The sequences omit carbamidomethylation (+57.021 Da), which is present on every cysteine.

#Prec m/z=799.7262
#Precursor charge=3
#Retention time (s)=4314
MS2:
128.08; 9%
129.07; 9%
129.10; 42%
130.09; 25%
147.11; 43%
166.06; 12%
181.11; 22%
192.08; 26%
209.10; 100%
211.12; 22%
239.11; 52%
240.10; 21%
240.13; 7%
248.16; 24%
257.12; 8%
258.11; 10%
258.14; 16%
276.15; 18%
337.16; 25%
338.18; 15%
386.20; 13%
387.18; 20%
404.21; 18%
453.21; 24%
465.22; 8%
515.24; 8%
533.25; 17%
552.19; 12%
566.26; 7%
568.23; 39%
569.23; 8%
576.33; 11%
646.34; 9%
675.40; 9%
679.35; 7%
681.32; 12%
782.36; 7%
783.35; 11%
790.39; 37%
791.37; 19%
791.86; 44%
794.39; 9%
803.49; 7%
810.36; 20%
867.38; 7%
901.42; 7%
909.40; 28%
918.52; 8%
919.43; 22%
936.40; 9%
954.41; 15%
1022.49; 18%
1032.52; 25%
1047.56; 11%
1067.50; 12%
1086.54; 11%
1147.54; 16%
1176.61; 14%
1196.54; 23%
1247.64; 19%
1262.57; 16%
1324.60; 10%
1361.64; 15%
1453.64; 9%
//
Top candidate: AHQQTLDDLQAEEDKVNTLTK - 0.99
Modifications: none | Molecular formula: C100H165N29O39 | Theoretical neutral mass: 2396.1819 Da | Precursor mass error: -10.5 ppm | Matched intensity: 37% | Cleavages seen: 16 of 20 | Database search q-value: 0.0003
Peak labels:
147.11 → y1
248.16 → y2
576.33 → y5
675.40 → y6
803.49 → y7
918.52 → y8
1047.56 → y9
1176.61 → y10
1247.64 → y11
209.10 → b2
337.16 → b3
465.22 → b4
566.26 → b5
679.35 → b6
909.40 → b8
1022.49 → b9
129.10 → y1-H2O
130.09 → y1-NH3
1086.54 → y19-NH3++
181.11 → a2

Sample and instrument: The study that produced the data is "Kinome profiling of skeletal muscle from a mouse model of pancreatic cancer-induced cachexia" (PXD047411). The sample analysed here came from Mus musculus. Conditions of this sample: strain: C57BL/6J; material: quadriceps muscle; extract: multiplexed kinase inhibitor bead enrichment. Protein digestion was performed with trypsin. The peptide ions were fragmented by HCD; the mass spectrometer was Q Exactive HF.